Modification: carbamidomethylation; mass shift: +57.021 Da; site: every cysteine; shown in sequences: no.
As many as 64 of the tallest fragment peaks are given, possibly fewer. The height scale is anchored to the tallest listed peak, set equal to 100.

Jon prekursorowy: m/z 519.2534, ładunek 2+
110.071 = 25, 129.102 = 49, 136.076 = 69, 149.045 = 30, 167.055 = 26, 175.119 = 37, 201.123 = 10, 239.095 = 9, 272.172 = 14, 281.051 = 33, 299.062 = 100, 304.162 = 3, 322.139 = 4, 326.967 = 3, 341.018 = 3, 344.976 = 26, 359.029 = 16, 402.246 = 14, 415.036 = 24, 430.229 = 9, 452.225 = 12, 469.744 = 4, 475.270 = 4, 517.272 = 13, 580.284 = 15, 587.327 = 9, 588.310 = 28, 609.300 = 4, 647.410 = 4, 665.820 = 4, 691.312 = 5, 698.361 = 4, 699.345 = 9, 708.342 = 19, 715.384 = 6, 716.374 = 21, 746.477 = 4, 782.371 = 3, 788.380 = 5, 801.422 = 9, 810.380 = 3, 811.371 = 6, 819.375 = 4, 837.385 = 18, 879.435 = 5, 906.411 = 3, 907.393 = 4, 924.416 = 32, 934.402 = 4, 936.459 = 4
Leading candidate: LSEQQYNR (confident, 99%)
PTMs: none; Calculated mass: 1036.4938 Da; Mass error: -1.5 ppm; Explained intensity: 30%; Bonds covered: 6 of 7; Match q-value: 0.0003; Organism: Homo sapiens; Order not shown by the fragments: Y6-N7
Assignments: 136.076 -> imm. Y | 175.119 -> y(1) | 201.123 -> b(2) | 452.225 -> y(3) | 580.284 -> y(4) | 691.312 -> y(5)-NH3 | 708.342 -> y(5) | 819.375 -> y(6)-H2O | 837.385 -> y(6) | 906.411 -> y(7)-H2O | 907.393 -> y(7)-NH3 | 924.416 -> y(7)

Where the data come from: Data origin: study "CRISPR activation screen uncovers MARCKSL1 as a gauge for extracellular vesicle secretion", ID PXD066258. In terms of species, the sample is from Homo sapiens. The study asks how cells balance plasma membrane budding and late endosome fusion in extracellular vesicle release, following up a CRISPRa screen that identified MARCKSL1 as a regulator of CD63 surface display. These runs are gel bands from TurboID proximity biotinylation pull-downs used to find MARCKSL1 interaction partners in human cells. The peptides result from digestion with trypsin. Fragmentation | HCD.